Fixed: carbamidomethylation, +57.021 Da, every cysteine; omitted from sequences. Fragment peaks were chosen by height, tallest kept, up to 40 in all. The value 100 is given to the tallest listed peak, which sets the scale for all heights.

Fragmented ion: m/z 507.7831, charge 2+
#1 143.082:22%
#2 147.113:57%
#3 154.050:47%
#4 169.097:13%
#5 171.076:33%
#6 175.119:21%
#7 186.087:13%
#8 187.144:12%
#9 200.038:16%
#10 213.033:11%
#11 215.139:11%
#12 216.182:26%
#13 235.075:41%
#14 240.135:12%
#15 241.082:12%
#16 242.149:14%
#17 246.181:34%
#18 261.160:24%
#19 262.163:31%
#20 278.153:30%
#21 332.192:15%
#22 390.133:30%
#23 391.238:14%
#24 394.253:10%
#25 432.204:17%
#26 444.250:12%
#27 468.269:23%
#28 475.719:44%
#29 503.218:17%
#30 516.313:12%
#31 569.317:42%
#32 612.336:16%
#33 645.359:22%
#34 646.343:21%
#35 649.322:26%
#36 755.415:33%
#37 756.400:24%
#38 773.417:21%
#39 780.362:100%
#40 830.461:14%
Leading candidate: AGLQEALGQK [confident, 99%]
Mods: none
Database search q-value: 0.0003
From protein: Pericentrin (PCNT, E1BKZ0)
Organism: Bos taurus
Ion assignments: 147.113 = y1, 242.149 = b3, 332.192 = y3, 516.313 = y5, 645.359 = y6, 755.415 = y7-H2O, 773.417 = y7

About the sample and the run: Material from Bos taurus was analysed. Protease for the digest: trypsin. Run on Q Exactive, fragmented with HCD.